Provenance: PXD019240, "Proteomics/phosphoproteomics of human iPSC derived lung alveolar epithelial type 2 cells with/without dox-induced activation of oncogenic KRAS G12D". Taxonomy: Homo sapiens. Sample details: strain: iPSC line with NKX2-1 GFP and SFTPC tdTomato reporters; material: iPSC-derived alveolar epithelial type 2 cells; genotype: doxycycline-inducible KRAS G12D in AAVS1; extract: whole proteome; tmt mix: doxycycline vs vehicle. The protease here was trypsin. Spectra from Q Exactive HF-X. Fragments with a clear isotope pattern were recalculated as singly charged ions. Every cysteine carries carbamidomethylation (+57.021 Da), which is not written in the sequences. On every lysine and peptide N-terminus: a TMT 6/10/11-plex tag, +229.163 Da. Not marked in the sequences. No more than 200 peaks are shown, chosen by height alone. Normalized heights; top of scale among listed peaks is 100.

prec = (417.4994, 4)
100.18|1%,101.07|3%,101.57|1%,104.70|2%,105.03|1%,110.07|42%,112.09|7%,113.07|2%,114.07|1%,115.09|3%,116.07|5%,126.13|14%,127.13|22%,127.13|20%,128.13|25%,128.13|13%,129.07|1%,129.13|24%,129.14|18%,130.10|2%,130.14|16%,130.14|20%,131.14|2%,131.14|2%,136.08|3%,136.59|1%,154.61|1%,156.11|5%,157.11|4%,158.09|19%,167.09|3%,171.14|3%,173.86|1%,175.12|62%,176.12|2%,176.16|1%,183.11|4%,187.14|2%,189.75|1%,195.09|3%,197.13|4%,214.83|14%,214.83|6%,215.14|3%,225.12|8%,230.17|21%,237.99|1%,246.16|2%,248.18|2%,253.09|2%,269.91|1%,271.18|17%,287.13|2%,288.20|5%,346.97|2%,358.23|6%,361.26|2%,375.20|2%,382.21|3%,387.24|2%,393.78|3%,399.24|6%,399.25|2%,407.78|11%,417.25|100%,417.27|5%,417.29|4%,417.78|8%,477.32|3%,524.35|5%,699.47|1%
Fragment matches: 175.12 y1 +R; 246.16 y2 +A; 358.23 b1 +Q; 407.78 b3 2+ +VK; 157.11 y1-H2O; 158.09 y1-NH3; 253.09 HD internal; 101.07 Imm-Q; 110.07 Imm-H; 112.09 Imm-R-NH3; 230.17 intact tag; 126.13 reporter ion; 127.13 reporter ion; 127.13 reporter ion; 128.13 reporter ion; 128.13 reporter ion; 129.13 reporter ion; 129.14 reporter ion; 130.14 reporter ion; 130.14 reporter ion; 131.14 reporter ion; 131.14 reporter ion; 176.12 y1 13C
Assignment: QVKHDQQVAR
Posterior probability: 90%
Other possibilities: nothing close
Modified residues: only the fixed ones
Elemental formula: C66[13C]8H125N21[15N]2O20
Mass error: +0.3 ppm
Protein's organism: Homo sapiens
Order taken from the database: V2-K3, H4-V8